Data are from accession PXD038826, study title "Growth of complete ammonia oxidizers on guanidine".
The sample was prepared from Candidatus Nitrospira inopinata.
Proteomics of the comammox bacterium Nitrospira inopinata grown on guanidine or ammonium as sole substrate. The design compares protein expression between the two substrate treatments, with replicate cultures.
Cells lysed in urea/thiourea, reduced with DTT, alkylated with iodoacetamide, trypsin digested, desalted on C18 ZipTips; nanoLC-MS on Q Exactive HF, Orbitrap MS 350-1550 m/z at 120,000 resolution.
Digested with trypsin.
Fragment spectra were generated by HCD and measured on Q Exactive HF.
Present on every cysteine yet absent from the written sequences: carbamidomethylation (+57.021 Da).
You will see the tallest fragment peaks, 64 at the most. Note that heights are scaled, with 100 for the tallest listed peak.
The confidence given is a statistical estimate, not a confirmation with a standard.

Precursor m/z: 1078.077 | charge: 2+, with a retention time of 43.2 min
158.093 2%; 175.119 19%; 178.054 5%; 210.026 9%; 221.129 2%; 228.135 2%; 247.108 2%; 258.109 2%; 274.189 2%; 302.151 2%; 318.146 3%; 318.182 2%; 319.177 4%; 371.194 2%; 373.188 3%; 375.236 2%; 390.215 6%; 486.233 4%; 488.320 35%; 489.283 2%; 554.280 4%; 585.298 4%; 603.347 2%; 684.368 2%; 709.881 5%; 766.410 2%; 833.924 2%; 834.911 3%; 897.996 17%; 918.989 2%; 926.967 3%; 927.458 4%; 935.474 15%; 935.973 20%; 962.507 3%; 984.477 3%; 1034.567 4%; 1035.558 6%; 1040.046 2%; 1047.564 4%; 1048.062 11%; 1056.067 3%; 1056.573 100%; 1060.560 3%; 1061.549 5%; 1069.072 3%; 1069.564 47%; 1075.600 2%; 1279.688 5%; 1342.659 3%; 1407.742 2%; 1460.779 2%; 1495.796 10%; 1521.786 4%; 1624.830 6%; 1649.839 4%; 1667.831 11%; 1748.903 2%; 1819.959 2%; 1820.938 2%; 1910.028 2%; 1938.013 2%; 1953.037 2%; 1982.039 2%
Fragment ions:
m/z 1069.56: parent-NH3++
m/z 488.32: y(4)
m/z 175.12: y(1)
m/z 1667.83: b(14)
m/z 390.22: b(3)
m/z 1279.69: y(11)-NH3
m/z 319.18: b(2)
m/z 1521.79: y(13)-NH3
m/z 373.19: b(3)-NH3
m/z 1069.07: parent-H2O++
m/z 962.51: y(8)-NH3
m/z 489.28: b(4)
m/z 1407.74: y(12)-NH3
m/z 1075.60: y(9)-NH3
m/z 302.15: b(2)-NH3
m/z 274.19: y(2)
m/z 318.18: internal-GFL
m/z 375.24: y(3)
m/z 1819.96: y(16)-NH3
m/z 603.35: y(5)
m/z 766.41: y(6)
m/z 1748.90: y(15)-NH3
m/z 158.09: y(1)-NH3
m/z 918.99: y(16)++
Ranking:
#1 FK(carb)AVQNQGFLGRYDLTVR	possible, 45%
#2 (carb)-FKAVQNQGFLGRYDLTVR	possible, 45%
The doubt is over which residue is modified.
Organism: Candidatus Nitrospira
Neutral mass: 2154.139 Da